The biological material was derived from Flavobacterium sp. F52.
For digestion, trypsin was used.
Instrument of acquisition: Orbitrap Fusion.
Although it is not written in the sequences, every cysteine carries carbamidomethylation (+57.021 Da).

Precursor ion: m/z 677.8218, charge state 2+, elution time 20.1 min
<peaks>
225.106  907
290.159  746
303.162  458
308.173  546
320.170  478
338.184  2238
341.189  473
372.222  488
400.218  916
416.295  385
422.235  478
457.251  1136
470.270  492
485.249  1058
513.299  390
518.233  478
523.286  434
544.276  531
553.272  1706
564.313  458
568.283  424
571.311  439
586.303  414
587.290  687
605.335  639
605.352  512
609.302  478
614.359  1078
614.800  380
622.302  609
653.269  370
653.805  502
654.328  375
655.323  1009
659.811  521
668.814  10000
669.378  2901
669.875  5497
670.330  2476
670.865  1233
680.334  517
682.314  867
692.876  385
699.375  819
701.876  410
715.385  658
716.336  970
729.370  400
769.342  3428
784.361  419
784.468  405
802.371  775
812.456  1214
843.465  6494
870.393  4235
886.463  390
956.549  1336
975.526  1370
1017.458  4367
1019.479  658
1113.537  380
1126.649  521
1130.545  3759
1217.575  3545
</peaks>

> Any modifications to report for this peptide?
None.

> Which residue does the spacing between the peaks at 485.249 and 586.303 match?
Observed difference: 101.054. Matching residue: threonine (T). Residue mass: 101.048.

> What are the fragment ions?
553.272 y4
682.314 y5 +E
769.342 y6 +S
870.393 y7 +T
1017.458 y8 +F
1130.545 y9 +L
1217.575 y10 +S
338.184 b3 +HSL
485.249 b4 +F
586.303 b5 +T
802.371 b7 +SE
320.170 b3-H2O
568.283 b5-H2O
655.323 b6-H2O
784.361 b7-H2O
457.251 a4
668.814 prec-H2O++

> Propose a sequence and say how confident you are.
HSLFTSEYNTR
Est. probability: 0.99
Another precursor seems to contribute: KGANVTQLYYAK (2+, m/z 678.37): b5 470.270, y4 544.276, b7 699.375, b8 812.456, y7 886.463, b9 975.526